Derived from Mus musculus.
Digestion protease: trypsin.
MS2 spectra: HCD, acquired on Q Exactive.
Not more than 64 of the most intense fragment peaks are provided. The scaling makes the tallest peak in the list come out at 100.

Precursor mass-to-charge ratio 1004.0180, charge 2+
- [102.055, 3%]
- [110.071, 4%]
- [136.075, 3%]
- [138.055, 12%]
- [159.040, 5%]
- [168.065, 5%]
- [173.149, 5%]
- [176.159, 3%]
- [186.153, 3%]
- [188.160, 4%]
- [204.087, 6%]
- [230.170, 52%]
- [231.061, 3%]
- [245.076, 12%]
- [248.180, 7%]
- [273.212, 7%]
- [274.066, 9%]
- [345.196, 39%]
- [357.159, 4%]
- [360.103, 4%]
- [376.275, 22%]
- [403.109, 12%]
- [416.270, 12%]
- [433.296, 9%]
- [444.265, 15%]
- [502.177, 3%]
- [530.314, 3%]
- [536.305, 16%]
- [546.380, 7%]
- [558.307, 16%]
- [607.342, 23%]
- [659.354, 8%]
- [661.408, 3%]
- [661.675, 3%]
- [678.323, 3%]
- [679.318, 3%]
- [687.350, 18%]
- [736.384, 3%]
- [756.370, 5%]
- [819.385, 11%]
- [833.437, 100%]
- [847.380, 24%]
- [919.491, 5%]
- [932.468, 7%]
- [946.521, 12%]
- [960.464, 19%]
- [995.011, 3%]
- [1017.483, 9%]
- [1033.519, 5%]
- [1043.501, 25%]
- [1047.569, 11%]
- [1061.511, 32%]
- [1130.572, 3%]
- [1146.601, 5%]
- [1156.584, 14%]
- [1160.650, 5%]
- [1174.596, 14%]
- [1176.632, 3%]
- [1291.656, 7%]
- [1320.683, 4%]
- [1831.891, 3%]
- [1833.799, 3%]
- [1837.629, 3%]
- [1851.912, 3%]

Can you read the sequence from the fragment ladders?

Charge 2+ and m/z 1004.0180 put the neutral mass of the precursor at 2006.021 Da.

y ions read from the C-terminal end; the starting point is water plus a proton (19.018):
y1 376.275: +357.257 = K(+229.16)
y2 536.305: +160.030 = C(+57.02)
y3 607.342: +71.037 = A
y4 736.384: +129.042 = E
y5 833.437: +97.053 = P
y6 946.521: +113.084 = L/I
y7 1047.569: +101.048 = T
y8 1160.650: +113.081 = L/I
y9 1320.683: +160.033 = C(+57.02)
Interval from the last y ion to the full peptide (MH+): 686.35 = a stretch of undetermined residues

b ions: N-terminus first, starting mass one proton (1.007):
b1 345.196: +344.189 = D with the terminal +229.16
b2 444.265: +99.069 = V
b3 558.307: +114.042 = N
b4 687.350: +129.043 = E
b5 847.380: +160.030 = C(+57.02)
b6 960.464: +113.084 = L/I
b7 1061.511: +101.047 = T
b8 1174.596: +113.085 = L/I

For the matched peptide, (tmt)-DVNEC(cam)LTIPEAC(cam)K(tmt), the calculated mass is 2006.022 Da. Telling L from I takes more than these masses.

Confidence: 99%
Annotation: 376.275 y1, 536.305 y2, 607.342 y3, 736.384 y4, 833.437 y5, 946.521 y6, 1047.569 y7, 1160.650 y8, 1320.683 y9, 345.196 b1, 444.265 b2, 558.307 b3, 687.350 b4, 847.380 b5, 960.464 b6, 1061.511 b7, 1174.596 b8, 1043.501 b7-H2O, 1156.584 b8-H2O, 416.270 a2, 530.314 a3, 659.354 a4, 819.385 a5, 932.468 a6, 1033.519 a7, 1146.601 a8, 995.011 precursor-H2O^2, 102.055 immonium E, 230.170 tag ion